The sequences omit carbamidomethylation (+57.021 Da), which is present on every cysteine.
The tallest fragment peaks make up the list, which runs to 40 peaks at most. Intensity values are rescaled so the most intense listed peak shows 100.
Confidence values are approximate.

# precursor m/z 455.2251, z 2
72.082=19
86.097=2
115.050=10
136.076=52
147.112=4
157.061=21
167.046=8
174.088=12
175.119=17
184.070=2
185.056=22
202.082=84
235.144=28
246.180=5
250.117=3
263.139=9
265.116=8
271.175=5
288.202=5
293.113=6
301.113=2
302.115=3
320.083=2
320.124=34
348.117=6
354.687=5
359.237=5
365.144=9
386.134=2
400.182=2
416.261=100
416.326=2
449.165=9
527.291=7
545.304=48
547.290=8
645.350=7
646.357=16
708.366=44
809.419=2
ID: SNYEGALR (confidence 99%)
Modified residues: none; Molecular formula: C38H60N12O14; Monoisotopic mass: 908.4352 Da; Error: +0.5 ppm; Species: Psylliodes chrysocephalus; Measured neutral mass: 908.436 Da; Order not shown by the fragments: S1-N2
Ion assignments:
mz,ion
175.119,y1
288.202,y2
359.237,y3
416.261,y4
545.304,y5
708.366,y6
354.687,y6²⁺
202.082,b2
365.144,b3
271.175,y2-NH3
527.291,y5-H2O
184.070,b2-H2O
185.056,b2-NH3
348.117,b3-NH3
174.088,a2
265.116,int(YE-CO)
293.113,int(YE)
86.097,Imm-L/I
136.076,Imm-Y

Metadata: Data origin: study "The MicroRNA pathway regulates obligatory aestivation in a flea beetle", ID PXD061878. The sample originates from Psylliodes chrysocephalus. Sample details: material: whole body, adult females (pool of 4). Cleaved with trypsin. MS/MS on Q Exactive, fragmentation by HCD.